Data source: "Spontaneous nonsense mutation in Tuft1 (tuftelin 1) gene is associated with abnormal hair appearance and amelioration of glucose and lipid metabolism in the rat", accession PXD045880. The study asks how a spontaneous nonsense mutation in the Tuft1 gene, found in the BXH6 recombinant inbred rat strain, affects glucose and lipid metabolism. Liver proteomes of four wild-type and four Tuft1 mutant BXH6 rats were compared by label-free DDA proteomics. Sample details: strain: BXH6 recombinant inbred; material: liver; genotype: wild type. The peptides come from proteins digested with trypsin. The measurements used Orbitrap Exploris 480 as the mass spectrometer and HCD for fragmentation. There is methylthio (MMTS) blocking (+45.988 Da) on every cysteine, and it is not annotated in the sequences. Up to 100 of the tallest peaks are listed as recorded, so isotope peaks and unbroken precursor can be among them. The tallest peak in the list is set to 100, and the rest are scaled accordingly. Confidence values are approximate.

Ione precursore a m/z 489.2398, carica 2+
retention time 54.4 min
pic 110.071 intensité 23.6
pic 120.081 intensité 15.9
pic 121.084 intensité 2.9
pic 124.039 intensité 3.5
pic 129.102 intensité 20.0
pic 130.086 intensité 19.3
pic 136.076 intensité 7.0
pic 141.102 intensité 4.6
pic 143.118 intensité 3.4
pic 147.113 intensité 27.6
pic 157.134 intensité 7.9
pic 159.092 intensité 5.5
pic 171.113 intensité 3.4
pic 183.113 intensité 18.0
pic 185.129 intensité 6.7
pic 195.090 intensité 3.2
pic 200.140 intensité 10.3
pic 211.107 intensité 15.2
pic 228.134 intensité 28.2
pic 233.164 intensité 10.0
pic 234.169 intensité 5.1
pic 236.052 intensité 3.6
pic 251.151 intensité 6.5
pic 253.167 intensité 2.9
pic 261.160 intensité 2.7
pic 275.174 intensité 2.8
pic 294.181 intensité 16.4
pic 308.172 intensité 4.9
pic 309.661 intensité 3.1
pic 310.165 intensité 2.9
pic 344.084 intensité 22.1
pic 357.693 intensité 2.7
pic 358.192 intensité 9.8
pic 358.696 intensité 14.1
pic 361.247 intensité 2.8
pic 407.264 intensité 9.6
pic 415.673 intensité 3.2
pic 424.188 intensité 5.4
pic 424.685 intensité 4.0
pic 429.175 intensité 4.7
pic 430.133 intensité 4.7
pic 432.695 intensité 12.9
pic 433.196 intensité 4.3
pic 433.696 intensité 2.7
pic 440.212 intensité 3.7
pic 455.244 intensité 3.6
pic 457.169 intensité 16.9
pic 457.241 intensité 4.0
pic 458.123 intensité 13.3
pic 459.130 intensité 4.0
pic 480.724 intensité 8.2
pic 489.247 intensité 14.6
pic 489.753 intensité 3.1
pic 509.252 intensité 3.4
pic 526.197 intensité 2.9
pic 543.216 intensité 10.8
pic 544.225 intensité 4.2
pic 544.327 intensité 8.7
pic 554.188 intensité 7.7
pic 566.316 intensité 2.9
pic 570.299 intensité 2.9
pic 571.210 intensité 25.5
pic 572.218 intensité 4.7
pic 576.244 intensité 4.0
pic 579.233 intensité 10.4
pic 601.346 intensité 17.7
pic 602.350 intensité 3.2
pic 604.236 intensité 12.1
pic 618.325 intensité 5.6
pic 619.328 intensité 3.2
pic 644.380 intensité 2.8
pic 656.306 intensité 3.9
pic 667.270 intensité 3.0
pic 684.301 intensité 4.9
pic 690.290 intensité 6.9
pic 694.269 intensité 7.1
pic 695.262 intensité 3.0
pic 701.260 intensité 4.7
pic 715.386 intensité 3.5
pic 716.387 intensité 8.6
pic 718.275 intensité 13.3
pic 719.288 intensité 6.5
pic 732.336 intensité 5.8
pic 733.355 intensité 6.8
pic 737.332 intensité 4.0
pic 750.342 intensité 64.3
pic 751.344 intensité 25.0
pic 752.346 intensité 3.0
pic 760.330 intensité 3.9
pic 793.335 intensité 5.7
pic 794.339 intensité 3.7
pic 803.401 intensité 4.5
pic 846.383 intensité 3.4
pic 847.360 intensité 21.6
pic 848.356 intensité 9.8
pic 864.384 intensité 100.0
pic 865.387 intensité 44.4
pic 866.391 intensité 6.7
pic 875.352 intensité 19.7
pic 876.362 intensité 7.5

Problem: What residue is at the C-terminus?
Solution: K (lysine).

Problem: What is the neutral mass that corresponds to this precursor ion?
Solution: In daltons, 976.465, from (m/z − 1.00728) × 2.

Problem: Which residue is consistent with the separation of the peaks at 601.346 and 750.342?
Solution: The peaks are 148.996 apart, matching cysteine (C) with methylthio (MMTS) blocking with residue mass 148.997.

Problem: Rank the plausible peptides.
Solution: INCGHLFK - firm, 99%

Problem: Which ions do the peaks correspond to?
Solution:
ion	m/z
y7	864.38
y6	750.34
y7 isotope	865.39
b2	228.13
y1	147.11
b5	571.21
y6 isotope	751.34
H immonium	110.07
CGH internal	344.08
y7-NH3	847.36
y1-H2O	129.10
y1-NH3	130.09
y5	601.35
CGHL internal	457.17
y2	294.18
F immonium	120.08
b2-NH3	211.11
y7++	432.70
a5	543.22
a2	200.14
LF-CO internal	233.16
y7-NH3 isotope	848.36
y3	407.26
y4	544.33
precursor-NH3++	480.72
b5-NH3	554.19
y7 2nd isotope	866.39
HL internal	251.15
y7-NH3++	424.19
GHL internal	308.17
b6	684.30
b5 isotope	572.22
y7++ isotope	433.20
y7-NH3++ isotope	424.69
GH internal	195.09
y5 isotope	602.35
b6-NH3	667.27
y6 2nd isotope	752.35
F immonium isotope	121.08
y7++ 2nd isotope	433.70
LF internal	261.16

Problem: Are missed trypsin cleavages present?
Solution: It has none.